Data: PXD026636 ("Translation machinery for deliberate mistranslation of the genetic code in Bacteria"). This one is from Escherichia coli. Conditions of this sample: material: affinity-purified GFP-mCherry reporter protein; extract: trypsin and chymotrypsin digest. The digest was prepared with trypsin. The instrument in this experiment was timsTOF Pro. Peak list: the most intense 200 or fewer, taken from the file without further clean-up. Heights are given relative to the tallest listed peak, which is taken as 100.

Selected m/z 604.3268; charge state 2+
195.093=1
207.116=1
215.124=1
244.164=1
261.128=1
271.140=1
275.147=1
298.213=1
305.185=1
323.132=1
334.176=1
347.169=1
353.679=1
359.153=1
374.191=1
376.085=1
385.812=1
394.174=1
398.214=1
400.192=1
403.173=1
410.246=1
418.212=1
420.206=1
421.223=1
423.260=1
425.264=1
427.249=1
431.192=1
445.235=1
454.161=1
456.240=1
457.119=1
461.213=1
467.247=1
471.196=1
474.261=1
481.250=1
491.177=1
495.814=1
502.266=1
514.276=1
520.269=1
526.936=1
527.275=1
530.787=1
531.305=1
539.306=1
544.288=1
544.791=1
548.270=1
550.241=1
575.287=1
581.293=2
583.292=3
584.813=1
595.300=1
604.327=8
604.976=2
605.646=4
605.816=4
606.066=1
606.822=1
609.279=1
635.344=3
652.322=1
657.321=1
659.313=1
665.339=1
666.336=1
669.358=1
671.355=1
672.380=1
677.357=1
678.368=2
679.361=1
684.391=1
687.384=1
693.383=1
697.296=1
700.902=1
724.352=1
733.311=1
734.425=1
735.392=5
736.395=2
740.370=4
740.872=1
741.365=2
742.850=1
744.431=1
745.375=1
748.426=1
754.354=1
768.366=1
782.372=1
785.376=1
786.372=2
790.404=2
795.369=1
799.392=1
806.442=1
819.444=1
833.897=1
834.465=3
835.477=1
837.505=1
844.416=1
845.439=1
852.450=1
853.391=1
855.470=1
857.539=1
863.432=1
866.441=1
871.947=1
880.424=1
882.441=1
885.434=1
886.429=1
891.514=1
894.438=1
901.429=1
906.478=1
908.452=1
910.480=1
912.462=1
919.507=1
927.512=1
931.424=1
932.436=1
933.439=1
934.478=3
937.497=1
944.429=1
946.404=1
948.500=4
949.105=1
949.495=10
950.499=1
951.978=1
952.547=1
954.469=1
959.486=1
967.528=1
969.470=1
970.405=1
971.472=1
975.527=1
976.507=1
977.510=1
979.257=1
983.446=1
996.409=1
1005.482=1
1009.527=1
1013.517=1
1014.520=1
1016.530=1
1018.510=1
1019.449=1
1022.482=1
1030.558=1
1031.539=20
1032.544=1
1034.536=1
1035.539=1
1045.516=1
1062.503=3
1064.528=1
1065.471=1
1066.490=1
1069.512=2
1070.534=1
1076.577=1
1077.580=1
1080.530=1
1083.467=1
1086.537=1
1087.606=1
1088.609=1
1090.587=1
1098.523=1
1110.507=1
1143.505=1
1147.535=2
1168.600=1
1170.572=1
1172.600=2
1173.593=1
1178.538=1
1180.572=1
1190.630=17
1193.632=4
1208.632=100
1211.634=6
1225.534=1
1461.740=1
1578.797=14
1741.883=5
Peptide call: MKNVGFIGWR - 90%
Mods: none; Monoisotopic mass: 1206.6332 Da; Error: +4.9 ppm; Share of listed intensity explained: 8%; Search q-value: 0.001; From protein: Aspartate-semialdehyde dehydrogenase (asd, P0A9R0); Residues: 1-10
Ions assigned:
* 374.19 = b3
* 418.21 = y3
* 514.28 = y4-17
* 531.31 = y4
* 604.33 = precursor^2+
* 677.36 = b6
* 678.37 = y5
* 735.39 = y6
* 736.40 = y6 isotope
* 834.47 = y7
* 948.50 = y8